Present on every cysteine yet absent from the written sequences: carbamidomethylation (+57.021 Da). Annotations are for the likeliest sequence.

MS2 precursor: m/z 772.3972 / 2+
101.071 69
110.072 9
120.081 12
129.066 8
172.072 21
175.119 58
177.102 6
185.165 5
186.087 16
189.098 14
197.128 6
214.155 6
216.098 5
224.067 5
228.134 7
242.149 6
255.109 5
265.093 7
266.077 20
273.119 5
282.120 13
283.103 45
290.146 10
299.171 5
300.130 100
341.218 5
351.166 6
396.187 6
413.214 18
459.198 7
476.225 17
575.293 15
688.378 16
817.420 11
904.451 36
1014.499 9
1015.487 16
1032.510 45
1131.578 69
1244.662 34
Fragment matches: 175.119: y1 | 290.146: y2 | 476.225: y3 | 575.293: y4 | 688.378: y5 | 817.420: y6 | 904.451: y7 | 1032.510: y8 | 1131.578: y9 | 1244.662: y10 | 172.072: b2 | 300.130: b3 | 413.214: b4 | 273.119: y2-NH3 | 459.198: y3-NH3 | 1014.499: y8-H2O | 1015.487: y8-NH3 | 282.120: b3-H2O | 283.103: b3-NH3 | 396.187: b4-NH3 | 186.087: int. GQ | 214.155: int. QI-CO | 216.098: int. QS | 228.134: int. VQ | 242.149: int. QI | 299.171: int. GQI | 341.218: int. QIV | 101.071: immonium Q
Call: NGQIVQSEIVWDR
Est. probability: 0.99
Calculated mass: 1542.7791 Da; Error: +0.5 ppm; Matched intensity: 87%; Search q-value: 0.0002; From protein: Secretion protein HlyD (Synpcc7942_2368, Q31KM1); Protein positions: 279-291; Organism: Synechococcus elongatus; Residues the ladder does not order: N1-G2

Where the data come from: The sample derives from Synechococcus elongatus PCC 7942 = FACHB-805. Sample details: strain: PCC 7942; material: isolated thylakoid membranes; genotype: wild type; medium: BG11; treatment: growth light (40 µmol photons m-2 s-1); time: 14 days. The peptides come from proteins digested with trypsin. The measurements were made on Q Exactive.